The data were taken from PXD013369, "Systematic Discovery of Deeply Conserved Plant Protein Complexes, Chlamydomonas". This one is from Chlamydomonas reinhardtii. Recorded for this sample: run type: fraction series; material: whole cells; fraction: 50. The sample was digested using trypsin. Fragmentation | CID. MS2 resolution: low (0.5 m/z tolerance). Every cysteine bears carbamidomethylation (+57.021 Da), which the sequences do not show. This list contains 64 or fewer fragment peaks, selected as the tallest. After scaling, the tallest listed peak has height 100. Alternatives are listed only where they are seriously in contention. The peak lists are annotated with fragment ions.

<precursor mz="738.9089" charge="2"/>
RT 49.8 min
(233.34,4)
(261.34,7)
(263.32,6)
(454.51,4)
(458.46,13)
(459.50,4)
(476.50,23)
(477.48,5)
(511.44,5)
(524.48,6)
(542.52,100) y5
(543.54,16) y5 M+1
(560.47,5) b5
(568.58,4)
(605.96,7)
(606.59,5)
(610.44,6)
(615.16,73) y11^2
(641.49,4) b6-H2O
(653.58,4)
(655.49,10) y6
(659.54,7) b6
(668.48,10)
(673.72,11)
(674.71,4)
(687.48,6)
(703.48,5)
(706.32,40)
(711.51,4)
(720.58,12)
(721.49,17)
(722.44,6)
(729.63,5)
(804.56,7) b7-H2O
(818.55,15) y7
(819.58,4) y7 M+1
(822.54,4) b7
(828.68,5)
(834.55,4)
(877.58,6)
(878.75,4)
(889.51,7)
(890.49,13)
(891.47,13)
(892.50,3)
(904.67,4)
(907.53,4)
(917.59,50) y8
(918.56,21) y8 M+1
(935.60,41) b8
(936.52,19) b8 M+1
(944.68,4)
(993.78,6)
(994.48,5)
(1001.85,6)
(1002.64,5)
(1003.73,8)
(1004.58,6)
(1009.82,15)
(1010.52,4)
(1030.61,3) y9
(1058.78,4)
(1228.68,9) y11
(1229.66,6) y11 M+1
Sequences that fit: {"TFPTIVYLPPNSK": "very high"}
Modified residues: none
Formula: C71H109N15O19
Theoretical neutral mass: 1475.8024 Da
Bond coverage: 6 of 12
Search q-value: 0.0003
Order not fixed by the main ion series: T1-F2, P3-T4, P9-K13